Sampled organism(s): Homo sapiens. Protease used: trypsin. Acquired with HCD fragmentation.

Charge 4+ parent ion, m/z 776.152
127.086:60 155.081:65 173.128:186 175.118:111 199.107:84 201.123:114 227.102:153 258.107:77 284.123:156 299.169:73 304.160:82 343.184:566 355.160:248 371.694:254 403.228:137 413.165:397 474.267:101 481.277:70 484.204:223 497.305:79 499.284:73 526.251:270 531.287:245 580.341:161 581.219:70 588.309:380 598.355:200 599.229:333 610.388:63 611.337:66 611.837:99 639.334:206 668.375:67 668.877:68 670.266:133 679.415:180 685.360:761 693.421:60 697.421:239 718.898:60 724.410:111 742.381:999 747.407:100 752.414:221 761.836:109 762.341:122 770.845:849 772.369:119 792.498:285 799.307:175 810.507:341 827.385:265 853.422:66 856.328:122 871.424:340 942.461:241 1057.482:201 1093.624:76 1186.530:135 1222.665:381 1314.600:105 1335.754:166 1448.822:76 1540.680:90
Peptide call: TVLGQVVLPGEELLLPEQEDAEGPGGAVER
Estimated confidence: 99%
Monoisotopic mass: 3100.5928 Da
Matched intensity: 88%
Taxon: Homo sapiens
Observed mass: 3100.579 Da
Fragment assignments: y8 at 742.38, y15^2 at 770.85, y7 at 685.36, y7^2 at 343.18, internal PGEE at 413.17, b12 at 1222.67, y6 at 588.31, b8 at 810.51, y9 at 871.42, internal PEQED at 599.23, b8-18 at 792.50, internal PGEEL at 526.25, y16^2 at 827.39, y8^2 at 371.69, internal PEQ at 355.16, y5 at 531.29, y10 at 942.46, b7 at 697.42, internal PEQE at 484.20, internal PGEELL at 639.33, y11 at 1057.48, b6 at 598.36, a2 at 173.13, b7-18 at 679.42, b13 at 1335.75, b6-18 at 580.34, internal PGE at 284.12, internal PE at 227.10, y3 at 403.23, y12 at 1186.53, internal PEQEDA at 670.27, y15-18^2 iso1 at 762.34, b2 at 201.12, y1 at 175.12, y15-18^2 at 761.84, y13 at 1314.60, y4 at 474.27, y15 at 1540.68, internal PE-28 at 199.11, y2 at 304.16, internal EQ at 258.11, b11 at 1093.62, b14 at 1448.82, internal LGQ at 299.17, b5 at 499.28, b5-18 at 481.28, internal PG at 155.08, internal PG-28 at 127.09